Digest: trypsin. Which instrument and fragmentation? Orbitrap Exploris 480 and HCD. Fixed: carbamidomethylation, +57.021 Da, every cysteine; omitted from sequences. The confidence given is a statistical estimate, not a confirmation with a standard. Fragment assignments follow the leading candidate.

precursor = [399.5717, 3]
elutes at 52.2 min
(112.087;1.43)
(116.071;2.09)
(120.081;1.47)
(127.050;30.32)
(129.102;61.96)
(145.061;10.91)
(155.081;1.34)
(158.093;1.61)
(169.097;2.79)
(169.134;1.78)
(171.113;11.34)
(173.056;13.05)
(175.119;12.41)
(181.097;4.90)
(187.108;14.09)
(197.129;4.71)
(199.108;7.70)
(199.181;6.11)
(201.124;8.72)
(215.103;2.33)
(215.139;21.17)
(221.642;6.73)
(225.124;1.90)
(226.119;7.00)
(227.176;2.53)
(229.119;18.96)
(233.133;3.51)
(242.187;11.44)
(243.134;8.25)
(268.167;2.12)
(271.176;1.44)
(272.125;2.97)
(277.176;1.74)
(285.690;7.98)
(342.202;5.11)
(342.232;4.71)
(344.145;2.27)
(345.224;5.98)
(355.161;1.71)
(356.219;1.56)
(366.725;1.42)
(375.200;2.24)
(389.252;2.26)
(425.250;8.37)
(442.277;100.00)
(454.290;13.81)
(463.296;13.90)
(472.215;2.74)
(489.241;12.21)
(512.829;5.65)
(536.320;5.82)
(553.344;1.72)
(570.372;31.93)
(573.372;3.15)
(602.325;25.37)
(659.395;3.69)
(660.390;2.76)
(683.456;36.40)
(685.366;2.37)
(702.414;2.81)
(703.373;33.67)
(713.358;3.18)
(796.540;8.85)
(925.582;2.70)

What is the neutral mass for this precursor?
It is 1195.693 Da, since (m/z − 1.00728) × 3 gives that value.

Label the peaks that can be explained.
442.277 is y4, 683.456 is y6, 570.372 is y5, 215.139 is int(EI-CO), 229.119 is int(VE), 187.108 is int(DV-CO), 463.296 is y8^2+, 454.290 is y8-H2O^2+, 173.056 is b2, 175.119 is y1, 242.187 is int(LK), 171.113 is int(GL), 145.061 is a2, 796.540 is y7, 201.124 is int(VE-CO), 425.250 is y4-NH3, 243.134 is int(EI), 285.690 is y5^2+, 221.642 is y4^2+, 199.181 is int(IL-CO), 345.224 is y3, 512.829 is y9^2+, 342.202 is int(VEI), 342.232 is y6^2+, 272.125 is b3, 925.582 is y8, 227.176 is int(IL), 215.103 is int(DV), 344.145 is int(DVE), 268.167 is int(PGL), 225.124 is int(EI-H2O), 277.176 is y5-NH3^2+, 553.344 is y5-NH3, 158.093 is y1-NH3, 356.219 is int(EIL), 271.176 is y2-NH3, 112.087 is imm(R-NH3), 155.081 is int(PG)

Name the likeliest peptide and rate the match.
GDVEILKPGLR
Assignment confidence: near certain

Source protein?
Cobyric acid synthase (cobQ, A0A857DH41), residues 200 to 210.

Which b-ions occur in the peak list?
b2 and b3.

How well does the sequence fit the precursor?
The deviation from the calculated m/z of 399.5714 is +0.7 ppm.

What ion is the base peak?
The signal at m/z 442.277 corresponds to y4, namely the last 4 residues (PGLR), charge 1+.